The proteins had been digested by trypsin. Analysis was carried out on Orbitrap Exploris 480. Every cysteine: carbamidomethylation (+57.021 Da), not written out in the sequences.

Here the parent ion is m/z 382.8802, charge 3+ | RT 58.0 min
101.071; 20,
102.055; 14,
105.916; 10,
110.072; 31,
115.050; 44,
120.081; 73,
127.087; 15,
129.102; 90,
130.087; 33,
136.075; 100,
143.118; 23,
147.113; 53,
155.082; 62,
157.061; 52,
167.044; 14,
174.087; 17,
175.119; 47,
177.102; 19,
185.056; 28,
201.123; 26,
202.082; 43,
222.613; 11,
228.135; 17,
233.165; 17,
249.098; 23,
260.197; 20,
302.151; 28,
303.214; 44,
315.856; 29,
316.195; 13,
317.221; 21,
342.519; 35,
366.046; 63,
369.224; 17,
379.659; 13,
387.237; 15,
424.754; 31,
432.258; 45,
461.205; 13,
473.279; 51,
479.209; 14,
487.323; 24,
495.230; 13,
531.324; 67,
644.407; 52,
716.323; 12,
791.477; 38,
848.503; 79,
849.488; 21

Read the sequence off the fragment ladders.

The precursor has m/z 382.8802 and charge 3+, which gives a neutral mass of 1145.619 Da.

y series | from C-terminus | start H2O + H+ (19.018):
y1 175.119: +156.101 = R
y2 303.214: +128.095 = K
y3 432.258: +129.044 = E
y4 531.324: +99.066 = V
y5 644.407: +113.083 = L/I
y6 791.477: +147.070 = F
y7 848.503: +57.026 = G
Subtract the last y ion from the whole peptide (MH+): 298.12 = an unresolved gap

Sequence with mass gaps: <298.12>GFLVEKR. Any L could be I.

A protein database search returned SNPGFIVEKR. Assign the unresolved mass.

298.12 = SNP (calculated 298.128)
Peptide mass: 1145.619 Da (calculated).

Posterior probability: 0.99
Peak labels: 175.119 y1 | 303.214 y2 | 432.258 y3 | 531.324 y4 | 644.407 y5 | 791.477 y6 | 848.503 y7 | 424.754 y7^2 | 473.279 y8^2 | 315.856 y8^3 | 202.082 b2 | 387.237 y6-H2O^2 | 185.056 b2-NH3 | 174.087 a2 | 302.151 int. PGF | 102.055 immonium E | 120.081 immonium F